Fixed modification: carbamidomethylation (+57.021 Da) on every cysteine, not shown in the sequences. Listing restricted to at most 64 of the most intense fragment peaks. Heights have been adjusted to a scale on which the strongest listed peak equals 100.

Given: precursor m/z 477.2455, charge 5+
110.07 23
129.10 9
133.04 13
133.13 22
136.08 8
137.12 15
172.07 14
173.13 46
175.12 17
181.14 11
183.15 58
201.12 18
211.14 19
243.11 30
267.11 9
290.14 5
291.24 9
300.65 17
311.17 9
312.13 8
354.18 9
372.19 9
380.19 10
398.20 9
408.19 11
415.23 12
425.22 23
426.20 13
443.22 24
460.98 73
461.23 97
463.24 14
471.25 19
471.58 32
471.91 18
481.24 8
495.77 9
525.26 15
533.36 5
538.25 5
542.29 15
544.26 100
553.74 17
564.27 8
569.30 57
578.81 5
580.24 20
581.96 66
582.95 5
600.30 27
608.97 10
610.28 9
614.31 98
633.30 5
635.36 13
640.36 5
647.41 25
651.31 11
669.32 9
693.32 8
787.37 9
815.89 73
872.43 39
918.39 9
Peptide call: SLNGAVPLGSNAREESSIHCKR
Estimated confidence: very likely, 90%
Modifications: only the fixed ones; Calculated monoisotopic mass: 2381.1870 Da; Matched intensity: 56%; Order not fixed by the main ion series: S1-L2, N3-G4, S10-I18, C20-K21
Identified fragments: 110.07 imm. H; 133.04 imm. C(cam); 172.07 internal NG; 173.13 a2+; 175.12 y1+; 183.15 internal PL-CO; 201.12 b2+; 211.14 internal PL; 243.11 internal NGA; 300.65 y4++; 354.18 b4-H2O+; 372.19 b4+; 415.23 a5+; 425.22 b5-H2O+; 426.20 b5-NH3+; 443.22 b5+; 463.24 y3+; 525.26 y13+++; 542.29 b6+; 544.26 y14+++; 581.96 y15+++; 600.30 y4+; 614.31 y16+++; 787.37 y13++; 815.89 y14++; 872.43 y15++

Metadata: Taxon: Homo sapiens. Sample conditions: extract: whole proteome; method: triplex SILAC (light/medium/heavy), basic reversed-phase fractionation, Q Exactive; silac mix: light DMSO, medium lenalidomide 1 uM, heavy lenalidomide 10 uM; fraction: 01. Proteins were digested with trypsin. Fragmentation was done with HCD.